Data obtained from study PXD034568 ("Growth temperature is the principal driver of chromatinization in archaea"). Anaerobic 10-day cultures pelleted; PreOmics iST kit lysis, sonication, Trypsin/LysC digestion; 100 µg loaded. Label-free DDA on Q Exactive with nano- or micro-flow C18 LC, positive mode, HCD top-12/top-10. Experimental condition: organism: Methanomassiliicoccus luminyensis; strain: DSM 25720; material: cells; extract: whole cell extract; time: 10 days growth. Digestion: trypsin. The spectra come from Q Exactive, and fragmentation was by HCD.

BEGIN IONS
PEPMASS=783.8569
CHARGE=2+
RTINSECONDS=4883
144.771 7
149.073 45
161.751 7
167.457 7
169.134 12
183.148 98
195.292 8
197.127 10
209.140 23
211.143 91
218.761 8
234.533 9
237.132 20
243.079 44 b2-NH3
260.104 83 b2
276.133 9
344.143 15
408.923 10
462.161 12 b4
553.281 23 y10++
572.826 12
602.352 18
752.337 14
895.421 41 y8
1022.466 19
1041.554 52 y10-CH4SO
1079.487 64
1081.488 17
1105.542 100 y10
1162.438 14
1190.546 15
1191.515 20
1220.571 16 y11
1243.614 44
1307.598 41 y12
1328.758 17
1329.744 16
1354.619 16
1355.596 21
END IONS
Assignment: MQSDPLNDAM(ox)STIK [probable]
Calculated mass: 1565.7065 Da; Mass error: -4.7 ppm; Order taken from the database: M1-Q2, P5-L6, N7-K14